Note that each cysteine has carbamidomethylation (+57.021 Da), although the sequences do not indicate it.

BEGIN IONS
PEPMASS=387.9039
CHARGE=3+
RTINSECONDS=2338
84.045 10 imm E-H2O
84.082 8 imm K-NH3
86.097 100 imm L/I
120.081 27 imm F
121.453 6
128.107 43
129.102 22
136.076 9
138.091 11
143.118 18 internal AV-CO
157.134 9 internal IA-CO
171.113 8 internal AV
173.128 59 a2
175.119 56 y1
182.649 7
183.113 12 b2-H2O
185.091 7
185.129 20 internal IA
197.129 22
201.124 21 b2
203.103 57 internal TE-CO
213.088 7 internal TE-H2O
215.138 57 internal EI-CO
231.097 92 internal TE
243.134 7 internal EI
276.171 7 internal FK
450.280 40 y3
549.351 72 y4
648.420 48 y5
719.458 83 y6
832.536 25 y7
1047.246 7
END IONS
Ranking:
1. VTEIAVVFKR [very high, 99%]
Mods: none
Precursor mass error: -1.6 ppm
Explained intensity: 86%
Backbone bonds with an ion: 7 of 9
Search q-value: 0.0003
Protein match: Glucose-6-phosphate dehydrogenase (zwf, A0ACD4BAP3)
Measured neutral mass: 1160.690 Da

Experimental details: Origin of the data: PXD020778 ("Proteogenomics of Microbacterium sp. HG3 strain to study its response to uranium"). Taxonomy: Microbacterium sp. Sample conditions: strain: HG3. Enzyme used for proteolysis: trypsin. For these measurements the instrument was Q Exactive HF.